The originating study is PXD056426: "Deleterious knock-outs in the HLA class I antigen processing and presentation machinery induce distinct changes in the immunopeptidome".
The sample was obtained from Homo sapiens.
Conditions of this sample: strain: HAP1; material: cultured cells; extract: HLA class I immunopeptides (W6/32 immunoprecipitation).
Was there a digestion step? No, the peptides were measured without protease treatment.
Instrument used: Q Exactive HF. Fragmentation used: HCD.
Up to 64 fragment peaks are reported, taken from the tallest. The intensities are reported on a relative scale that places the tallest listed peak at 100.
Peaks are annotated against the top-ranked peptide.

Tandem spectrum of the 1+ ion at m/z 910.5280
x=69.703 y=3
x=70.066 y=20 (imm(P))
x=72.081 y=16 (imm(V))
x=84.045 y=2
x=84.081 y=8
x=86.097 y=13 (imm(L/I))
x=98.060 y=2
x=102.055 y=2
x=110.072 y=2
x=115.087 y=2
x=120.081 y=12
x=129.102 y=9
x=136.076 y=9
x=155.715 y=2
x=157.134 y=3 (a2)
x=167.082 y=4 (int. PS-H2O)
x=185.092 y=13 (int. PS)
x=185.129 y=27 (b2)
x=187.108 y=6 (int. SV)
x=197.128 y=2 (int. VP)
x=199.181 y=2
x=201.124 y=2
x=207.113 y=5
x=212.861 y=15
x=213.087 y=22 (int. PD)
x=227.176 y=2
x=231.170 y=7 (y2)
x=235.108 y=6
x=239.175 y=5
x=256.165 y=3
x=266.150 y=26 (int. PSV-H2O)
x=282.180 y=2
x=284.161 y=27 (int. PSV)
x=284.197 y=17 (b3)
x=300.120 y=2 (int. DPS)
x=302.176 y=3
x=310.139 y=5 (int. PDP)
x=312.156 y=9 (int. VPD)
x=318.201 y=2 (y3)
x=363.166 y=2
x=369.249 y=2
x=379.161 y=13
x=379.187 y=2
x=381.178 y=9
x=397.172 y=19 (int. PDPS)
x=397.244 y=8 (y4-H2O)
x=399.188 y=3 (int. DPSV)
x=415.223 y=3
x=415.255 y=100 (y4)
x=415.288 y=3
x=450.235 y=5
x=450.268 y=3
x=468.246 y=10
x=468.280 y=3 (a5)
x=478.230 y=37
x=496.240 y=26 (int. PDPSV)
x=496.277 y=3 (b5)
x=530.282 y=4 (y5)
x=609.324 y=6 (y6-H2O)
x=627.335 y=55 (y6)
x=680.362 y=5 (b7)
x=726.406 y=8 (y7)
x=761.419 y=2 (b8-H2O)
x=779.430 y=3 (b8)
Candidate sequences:
1) IAVPDPSVL: 99%
Mods: none
Calculated mass: 909.5171 Da
Intensity explained: 72%
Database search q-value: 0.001
Taxon: Homo sapiens
Measured neutral mass: 909.521 Da